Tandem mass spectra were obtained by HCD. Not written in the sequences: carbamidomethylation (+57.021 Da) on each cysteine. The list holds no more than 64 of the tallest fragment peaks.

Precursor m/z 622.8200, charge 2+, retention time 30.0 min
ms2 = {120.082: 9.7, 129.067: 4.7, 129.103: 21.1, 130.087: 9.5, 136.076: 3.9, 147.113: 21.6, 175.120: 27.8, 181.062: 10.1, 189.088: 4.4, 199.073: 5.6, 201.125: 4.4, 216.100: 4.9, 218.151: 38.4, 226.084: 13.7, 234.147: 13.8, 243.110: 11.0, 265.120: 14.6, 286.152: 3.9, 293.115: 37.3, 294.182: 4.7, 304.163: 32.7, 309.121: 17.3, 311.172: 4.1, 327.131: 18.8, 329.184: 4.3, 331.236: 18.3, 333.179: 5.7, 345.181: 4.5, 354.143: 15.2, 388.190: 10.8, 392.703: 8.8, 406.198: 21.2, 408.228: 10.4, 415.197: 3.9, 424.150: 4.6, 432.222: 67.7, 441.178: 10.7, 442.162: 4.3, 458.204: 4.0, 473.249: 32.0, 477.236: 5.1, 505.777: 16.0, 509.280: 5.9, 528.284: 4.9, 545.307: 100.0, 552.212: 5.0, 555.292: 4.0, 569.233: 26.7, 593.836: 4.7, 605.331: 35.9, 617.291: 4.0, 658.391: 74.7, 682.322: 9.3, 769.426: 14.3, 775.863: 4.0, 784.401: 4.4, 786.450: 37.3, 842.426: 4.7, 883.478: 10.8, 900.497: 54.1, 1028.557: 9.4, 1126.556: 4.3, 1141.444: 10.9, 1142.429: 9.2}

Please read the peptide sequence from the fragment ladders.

For the precursor at m/z 622.8200 in charge state 2+, the neutral mass is 1243.625 Da.

y series from the C-terminal end, starting value H2O + H+ (19.018):
y1 175.120: +156.102 = R
y2 304.163: +129.043 = E
y3 432.222: +128.059 = Q
y4 545.307: +113.085 = L/I
y5 658.391: +113.084 = L/I
y6 786.450: +128.059 = Q
y7 900.497: +114.047 = N
y8 1028.557: +128.060 = Q
Spacing between the final y ion and MH+: 216.08 = a gap consistent with D + T, or E + S

Sequence with mass gaps: [gap 216.08]QNQLLQER. Mass does not tell L from I, so L stands for either.

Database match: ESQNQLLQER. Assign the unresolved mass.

216.08 Da is ES, whose residues add up to 216.075.
Its calculated mass is 1243.616 Da, and the precursor gives 1243.625.

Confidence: 99%
What each peak is:
175.120 → y1
189.088 → a2
199.073 → b2-H2O
216.100 → internal-SQ
243.110 → internal-QN
286.152 → y2-H2O
304.163 → y2
327.131 → b3-H2O
415.197 → y3-NH3
432.222 → y3
441.178 → b4-H2O
442.162 → b4-NH3
458.204 → internal-SQNQ
505.777 → y8-H2O(2+)
528.284 → y4-NH3
545.307 → y4
569.233 → b5-H2O
658.391 → y5
682.322 → b6-H2O
769.426 → y6-NH3
786.450 → y6
900.497 → y7
1028.557 → y8